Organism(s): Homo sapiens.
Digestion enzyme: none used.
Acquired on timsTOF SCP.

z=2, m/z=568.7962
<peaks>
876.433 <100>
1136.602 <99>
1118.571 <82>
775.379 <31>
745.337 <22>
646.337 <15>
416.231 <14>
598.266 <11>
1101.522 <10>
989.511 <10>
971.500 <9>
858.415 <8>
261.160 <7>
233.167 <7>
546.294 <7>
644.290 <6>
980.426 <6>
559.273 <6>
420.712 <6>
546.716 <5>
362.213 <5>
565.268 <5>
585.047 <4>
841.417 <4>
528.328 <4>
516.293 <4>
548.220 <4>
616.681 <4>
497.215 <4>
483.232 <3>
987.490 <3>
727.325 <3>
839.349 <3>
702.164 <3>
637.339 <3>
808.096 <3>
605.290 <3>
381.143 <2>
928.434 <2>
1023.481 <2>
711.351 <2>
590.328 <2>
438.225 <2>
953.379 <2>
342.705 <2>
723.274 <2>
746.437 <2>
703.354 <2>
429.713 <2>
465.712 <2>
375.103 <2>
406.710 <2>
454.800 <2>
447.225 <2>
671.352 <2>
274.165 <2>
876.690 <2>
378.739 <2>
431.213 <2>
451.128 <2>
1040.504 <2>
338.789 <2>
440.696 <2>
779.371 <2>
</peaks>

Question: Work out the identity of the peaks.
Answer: {"a2": 233.17, "b2": 261.16, "b3": 362.21, "y3": 416.23, "b7-H2O++": 420.71, "b7++": 429.71, "internal EMVH": 497.22, "y5": 646.34, "b6-H2O": 703.35, "y6": 775.38, "b7": 858.42, "y7": 876.43, "y8-H2O": 971.50, "b8-H2O": 987.49, "y8": 989.51}

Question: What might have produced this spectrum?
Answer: FLTEMVHFI
How sure: confident, 99%

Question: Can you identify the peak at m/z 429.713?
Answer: m/z 429.713: b7++, the first 7 residues (FLTEMVH), charge 2+.

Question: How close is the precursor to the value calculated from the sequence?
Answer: Theoretical m/z = 568.7941, thus error = +3.7 ppm.

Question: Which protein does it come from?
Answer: Short-chain dehydrogenase/reductase family 42E member 1 (SDR42E1, Q8WUS8), residues 292 to 300.